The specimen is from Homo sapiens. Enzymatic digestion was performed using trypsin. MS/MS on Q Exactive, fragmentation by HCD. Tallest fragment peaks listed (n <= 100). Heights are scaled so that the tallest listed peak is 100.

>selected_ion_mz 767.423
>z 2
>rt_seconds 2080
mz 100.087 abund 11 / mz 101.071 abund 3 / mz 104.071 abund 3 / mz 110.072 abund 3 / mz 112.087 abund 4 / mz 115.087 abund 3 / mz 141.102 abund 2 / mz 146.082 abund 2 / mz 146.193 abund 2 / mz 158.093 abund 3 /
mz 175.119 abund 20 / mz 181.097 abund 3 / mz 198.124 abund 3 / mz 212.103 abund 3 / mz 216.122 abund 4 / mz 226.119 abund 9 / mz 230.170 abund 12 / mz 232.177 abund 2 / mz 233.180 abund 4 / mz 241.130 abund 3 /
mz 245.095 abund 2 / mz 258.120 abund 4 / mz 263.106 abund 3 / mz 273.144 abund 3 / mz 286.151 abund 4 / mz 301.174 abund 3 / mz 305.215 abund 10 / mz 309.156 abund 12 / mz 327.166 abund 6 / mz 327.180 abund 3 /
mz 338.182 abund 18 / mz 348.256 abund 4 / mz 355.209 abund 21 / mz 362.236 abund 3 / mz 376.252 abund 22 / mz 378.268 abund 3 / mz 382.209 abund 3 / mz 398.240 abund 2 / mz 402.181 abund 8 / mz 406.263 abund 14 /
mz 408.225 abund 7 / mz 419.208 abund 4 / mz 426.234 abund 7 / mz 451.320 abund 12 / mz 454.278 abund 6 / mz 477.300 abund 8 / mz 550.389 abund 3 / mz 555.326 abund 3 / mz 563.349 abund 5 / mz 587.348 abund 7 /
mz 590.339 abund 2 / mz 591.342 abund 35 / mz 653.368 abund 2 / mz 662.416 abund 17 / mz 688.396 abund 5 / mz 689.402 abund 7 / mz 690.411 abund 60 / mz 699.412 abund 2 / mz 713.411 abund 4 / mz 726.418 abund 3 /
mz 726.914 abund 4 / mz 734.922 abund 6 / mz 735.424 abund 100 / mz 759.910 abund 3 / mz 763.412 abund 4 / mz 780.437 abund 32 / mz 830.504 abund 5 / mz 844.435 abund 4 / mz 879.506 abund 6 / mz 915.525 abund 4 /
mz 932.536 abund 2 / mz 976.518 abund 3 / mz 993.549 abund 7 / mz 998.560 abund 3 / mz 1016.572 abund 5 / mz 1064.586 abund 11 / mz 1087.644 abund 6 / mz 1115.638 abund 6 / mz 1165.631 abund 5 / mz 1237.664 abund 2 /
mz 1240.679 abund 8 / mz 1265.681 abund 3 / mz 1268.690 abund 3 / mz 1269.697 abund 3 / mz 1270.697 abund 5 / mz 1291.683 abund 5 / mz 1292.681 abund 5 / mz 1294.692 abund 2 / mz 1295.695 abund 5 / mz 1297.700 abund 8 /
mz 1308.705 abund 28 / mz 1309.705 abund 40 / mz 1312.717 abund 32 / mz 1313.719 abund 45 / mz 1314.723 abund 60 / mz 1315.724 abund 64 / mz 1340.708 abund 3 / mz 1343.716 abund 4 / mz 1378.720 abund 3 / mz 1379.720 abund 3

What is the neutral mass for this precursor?
It comes to 1532.831 Da, via (m/z − 1.00728) × 2.

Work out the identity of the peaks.
175.119 = y1 +R | 419.208 = y3 +PM[+15.9949] | 844.435 = y7 | 406.263 = b1 +[+304.2071]-T | 477.300 = b2 +A | 591.342 = b3 +N | 690.411 = b4 +V | 915.525 = b6 +PQ | 1016.572 = b7 +T | 1115.638 = b8 +V | 158.093 = y1-NH3 | 355.209 = y3-CH4SO | 402.181 = y3-NH3 | 454.278 = y4-CH4SO | 555.326 = y5-CH4SO | 780.437 = y7-CH4SO | 879.506 = y8-CH4SO | 993.549 = y9-CH4SO | 1064.586 = y10-CH4SO | 998.560 = b7-H2O | 378.268 = a1 | 563.349 = a3 | 662.416 = a4 | 1087.644 = a8 | 735.424 = parent-CH4SO 2+ | 101.071 = immonium Q | 112.087 = immonium R-NH3 | 305.215 = whole tag

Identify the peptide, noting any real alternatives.
[+304.2071]-TANVPQTVPM[+15.9949]R
Reliability: near certain

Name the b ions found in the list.
b1, b2, b3, b4, b6, b7 and b8.

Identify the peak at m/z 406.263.
Ion b1 is the peak at m/z 406.263: the first residue (T), charge 1+.